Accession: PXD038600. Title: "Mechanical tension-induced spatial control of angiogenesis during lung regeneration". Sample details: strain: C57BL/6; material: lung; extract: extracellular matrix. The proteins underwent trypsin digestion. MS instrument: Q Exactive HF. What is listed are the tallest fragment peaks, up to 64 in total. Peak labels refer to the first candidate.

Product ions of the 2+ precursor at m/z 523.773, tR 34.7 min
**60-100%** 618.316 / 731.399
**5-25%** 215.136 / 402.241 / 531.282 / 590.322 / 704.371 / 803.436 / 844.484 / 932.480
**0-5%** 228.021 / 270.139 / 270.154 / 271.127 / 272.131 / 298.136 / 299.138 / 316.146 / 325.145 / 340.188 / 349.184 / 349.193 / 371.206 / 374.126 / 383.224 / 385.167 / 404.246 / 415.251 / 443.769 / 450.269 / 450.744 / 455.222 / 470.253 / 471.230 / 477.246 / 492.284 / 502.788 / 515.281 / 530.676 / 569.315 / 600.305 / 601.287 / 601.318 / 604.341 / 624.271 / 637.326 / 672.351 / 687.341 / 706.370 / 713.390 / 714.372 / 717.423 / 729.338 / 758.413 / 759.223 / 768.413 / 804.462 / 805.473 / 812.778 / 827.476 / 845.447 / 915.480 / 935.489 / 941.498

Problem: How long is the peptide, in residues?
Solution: 9 residues long.

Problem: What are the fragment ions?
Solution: 402.241 [y3], 531.282 [y4], 618.316 [y5], 731.399 [y6], 844.484 [y7], 316.146 [b3], 272.131 [y2-NH3], 600.305 [y5-H2O], 601.287 [y5-NH3], 713.390 [y6-H2O], 714.372 [y6-NH3], 298.136 [b3-H2O]

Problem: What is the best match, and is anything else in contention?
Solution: DSIISEINR
Certainty: 0.99
Next best: nothing close

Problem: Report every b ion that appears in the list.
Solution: b3.

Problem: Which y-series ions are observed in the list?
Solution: y3, y4, y5, y6 and y7.

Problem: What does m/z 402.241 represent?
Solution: m/z 402.241, ion y3, the last 3 residues (INR), charge 1+.

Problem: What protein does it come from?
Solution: EMILIN-1 (Emilin1, Q99K41), residues 684 to 692.